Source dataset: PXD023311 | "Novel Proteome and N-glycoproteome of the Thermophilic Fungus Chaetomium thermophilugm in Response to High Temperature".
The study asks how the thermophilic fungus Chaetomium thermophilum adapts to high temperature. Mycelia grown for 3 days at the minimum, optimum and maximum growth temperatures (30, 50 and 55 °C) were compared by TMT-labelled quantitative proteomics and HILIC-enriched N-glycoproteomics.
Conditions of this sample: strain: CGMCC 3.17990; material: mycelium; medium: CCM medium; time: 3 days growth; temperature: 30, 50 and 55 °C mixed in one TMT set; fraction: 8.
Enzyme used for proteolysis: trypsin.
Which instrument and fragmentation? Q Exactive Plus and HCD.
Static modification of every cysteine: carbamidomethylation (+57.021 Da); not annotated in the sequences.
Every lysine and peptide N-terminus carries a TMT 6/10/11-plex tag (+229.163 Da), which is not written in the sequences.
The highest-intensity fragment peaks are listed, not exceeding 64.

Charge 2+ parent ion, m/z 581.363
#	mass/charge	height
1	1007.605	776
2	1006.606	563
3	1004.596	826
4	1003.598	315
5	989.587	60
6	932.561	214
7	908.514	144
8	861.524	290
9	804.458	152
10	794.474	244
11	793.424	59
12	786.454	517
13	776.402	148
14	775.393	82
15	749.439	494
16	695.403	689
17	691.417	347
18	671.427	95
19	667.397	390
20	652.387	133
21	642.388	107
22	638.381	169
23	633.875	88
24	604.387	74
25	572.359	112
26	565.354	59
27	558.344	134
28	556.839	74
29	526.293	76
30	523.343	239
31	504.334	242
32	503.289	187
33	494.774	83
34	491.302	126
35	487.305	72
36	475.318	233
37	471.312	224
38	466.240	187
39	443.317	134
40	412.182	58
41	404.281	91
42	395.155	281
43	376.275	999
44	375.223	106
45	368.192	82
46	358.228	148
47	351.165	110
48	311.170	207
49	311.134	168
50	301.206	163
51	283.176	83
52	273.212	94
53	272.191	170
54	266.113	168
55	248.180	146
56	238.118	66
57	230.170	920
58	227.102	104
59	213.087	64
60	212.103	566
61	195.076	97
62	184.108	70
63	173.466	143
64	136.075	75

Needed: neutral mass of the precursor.
The expression (m/z − 1.00728) × 2 evaluates to 1160.711 Da.

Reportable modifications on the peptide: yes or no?
Yes, it is modified: deamidation on N6.

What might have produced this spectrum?
AGISLN[Deamidated]K
Reliability: 99%
Other candidates: nothing close

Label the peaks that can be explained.
- y1, 376.28
- y2, 491.30
- y3, 604.39
- y4, 691.42
- y6, 861.52
- b1, 301.21
- b2, 358.23
- b3, 471.31
- b4, 558.34
- b5, 671.43
- b6, 786.45
- a1, 273.21
- a3, 443.32
- parent-H2O++, 572.36
- cleaved tag, 230.17

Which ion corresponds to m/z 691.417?
The ion at m/z 691.417 is y4, corresponding to the last 4 residues (SLNK), charge 1+.

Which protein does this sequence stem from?
Glyceraldehyde-3-phosphate dehydrogenase (CTHT_0004880, G0RXZ8, Chaetomium thermophilum), residues 298 to 304.

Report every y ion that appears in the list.
y1, y2, y3, y4 and y6.

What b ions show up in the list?
b1, b2, b3, b4, b5 and b6.